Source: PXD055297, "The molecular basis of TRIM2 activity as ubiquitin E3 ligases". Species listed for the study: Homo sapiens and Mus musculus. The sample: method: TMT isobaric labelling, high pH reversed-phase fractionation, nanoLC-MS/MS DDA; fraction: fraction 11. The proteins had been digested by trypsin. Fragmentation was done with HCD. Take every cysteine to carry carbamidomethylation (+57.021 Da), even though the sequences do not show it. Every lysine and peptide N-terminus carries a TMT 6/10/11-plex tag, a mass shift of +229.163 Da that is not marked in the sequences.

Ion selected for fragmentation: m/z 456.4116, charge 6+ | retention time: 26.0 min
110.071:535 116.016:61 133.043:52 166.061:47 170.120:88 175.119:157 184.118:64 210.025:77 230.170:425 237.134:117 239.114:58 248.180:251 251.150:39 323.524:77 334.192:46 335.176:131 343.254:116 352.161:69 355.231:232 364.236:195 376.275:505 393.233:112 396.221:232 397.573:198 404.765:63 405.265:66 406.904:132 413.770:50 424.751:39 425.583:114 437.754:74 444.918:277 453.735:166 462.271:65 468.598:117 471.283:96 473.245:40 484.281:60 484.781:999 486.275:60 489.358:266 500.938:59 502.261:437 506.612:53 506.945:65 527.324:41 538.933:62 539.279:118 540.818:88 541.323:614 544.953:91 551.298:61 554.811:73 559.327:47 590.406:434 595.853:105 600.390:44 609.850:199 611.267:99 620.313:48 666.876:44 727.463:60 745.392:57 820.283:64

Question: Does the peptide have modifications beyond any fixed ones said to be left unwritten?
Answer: No modification to report.

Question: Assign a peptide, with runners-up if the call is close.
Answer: HKEDLHNANDCDVHTLK
Reliability: 99%
Lower-ranked matches: none

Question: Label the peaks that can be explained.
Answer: 484.781 [b4^2]; 541.323 [b5^2]; 110.071 [Imm-H]; 376.275 [y1]; 590.406 [y3]; 230.170 [intact tag]; 444.918 [b7^3]; 489.358 [y2]; 355.231 [y4-18^2]; 609.850 [b6^2]; 364.236 [y4^2]; 406.904 [b6^3]; 237.134 [internal VH]; 468.598 [b8^3]; 471.283 [y6^2]; 544.953 [b10^3]; 323.524 [b4^3]; 352.161 [internal DVH]; 405.265 [y5-18^2 M+1]; 506.945 [b9^3 M+1]; 184.118 [b1^2]; 404.765 [y5-18^2]; 551.298 [y7^2]; 727.463 [y4]; 239.114 [internal HT]; 506.612 [b9^3]; 133.043 [Imm-C(cam)]; 413.770 [y5^2]; 666.876 [b7^2]; 251.150 [internal LH]

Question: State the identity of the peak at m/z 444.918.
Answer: The peak at m/z 444.918 belongs to b7^3, i.e. the first 7 residues (HKEDLHN), charge 3+.

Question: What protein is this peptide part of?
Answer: SRSF protein kinase 1 (Srpk1, O70551, Mus musculus), residues 376 to 392.